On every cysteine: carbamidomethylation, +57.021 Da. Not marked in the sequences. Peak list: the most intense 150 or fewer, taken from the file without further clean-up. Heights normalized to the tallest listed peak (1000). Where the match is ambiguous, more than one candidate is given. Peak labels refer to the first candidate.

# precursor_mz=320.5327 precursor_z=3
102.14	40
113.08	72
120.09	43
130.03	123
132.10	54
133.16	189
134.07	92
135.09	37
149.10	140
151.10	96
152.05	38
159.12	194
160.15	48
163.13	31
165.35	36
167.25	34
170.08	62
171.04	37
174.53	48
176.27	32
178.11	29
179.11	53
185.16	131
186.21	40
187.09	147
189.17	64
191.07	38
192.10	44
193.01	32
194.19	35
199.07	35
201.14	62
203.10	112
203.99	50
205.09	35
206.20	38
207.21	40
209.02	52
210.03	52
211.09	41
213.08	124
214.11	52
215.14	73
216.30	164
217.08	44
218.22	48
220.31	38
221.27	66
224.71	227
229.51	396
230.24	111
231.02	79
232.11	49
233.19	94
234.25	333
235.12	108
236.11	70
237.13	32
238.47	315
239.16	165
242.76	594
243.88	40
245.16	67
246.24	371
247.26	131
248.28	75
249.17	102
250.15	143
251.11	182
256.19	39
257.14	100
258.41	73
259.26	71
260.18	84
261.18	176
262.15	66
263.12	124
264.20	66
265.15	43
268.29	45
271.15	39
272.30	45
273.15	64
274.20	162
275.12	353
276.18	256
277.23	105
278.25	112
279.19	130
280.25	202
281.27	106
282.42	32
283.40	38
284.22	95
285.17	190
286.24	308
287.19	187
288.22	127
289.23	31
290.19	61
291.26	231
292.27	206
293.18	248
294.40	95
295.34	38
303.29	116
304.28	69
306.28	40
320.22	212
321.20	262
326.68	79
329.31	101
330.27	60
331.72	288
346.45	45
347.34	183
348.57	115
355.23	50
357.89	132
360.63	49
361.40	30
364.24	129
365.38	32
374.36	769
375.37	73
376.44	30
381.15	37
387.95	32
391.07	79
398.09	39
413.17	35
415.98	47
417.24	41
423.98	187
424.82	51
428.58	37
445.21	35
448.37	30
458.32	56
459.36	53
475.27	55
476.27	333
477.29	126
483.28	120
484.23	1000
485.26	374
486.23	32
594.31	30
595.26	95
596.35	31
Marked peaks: 151.10 is y1; 484.23 is y3; 242.76 is y3^2; 357.89 is y5^2; 246.24 is b2; 347.34 is b3; 476.27 is b4; 238.47 is b4^2; 331.72 is b5^2; 120.09 is immonium F; 159.12 is immonium W; 477.29 is b4 M+1; 485.26 is y3 M+1
Best hit: K[+4.0251]LTEWFK[+4.0251] (confidence 85%) or other (confidence 15%)
Molecular formula: C47H62[2H]8N10O11
Backbone bonds with an ion: 5 of 6
Source protein: Stalled ribosome sensor GCN1 (GCN1, Q92616)
Position in protein: 424-430
Organism: Homo sapiens

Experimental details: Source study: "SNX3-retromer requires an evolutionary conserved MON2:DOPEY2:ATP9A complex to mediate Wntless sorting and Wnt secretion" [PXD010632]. Sampled organism(s): Homo sapiens. Sample conditions: strain: RPE-1; material: cell lysate; extract: GFP nanotrap immunoprecipitation; silac channels: GFP (light), GFP-SNX3 (medium), GFP-SNX12 (heavy). Cleavage enzyme: trypsin. Mass spectrometer: LTQ Orbitrap Velos. Fragmentation method: CID. Fragment tolerance: 0.5 m/z.